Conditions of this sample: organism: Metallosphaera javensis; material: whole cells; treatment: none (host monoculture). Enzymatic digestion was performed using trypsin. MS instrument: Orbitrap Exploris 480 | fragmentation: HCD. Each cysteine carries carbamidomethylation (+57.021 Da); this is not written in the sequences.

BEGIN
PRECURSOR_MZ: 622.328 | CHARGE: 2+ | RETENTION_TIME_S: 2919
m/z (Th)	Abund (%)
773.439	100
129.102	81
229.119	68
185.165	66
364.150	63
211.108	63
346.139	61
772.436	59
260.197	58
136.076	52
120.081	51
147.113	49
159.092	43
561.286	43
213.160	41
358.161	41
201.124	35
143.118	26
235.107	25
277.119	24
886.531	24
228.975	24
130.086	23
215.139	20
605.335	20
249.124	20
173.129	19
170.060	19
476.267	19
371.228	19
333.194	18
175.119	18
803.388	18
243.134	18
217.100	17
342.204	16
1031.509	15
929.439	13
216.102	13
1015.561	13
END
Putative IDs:
* VLEVNGAPMWK | very high
Modifications: none | Formula: C57H90N14O15S | Monoisotopic mass: 1242.6431 Da | Bonds covered: 6 of 10 | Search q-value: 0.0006 | Neutral mass: 1242.641 Da
Peak labels: 129.102: y1-H2O; 130.086: y1-NH3; 147.113: y1; 159.092: immonium W; 185.165: a2; 213.160: b2; 333.194: y2; 342.204: b3; 561.286: y4; 803.388: y7; 1031.509: y9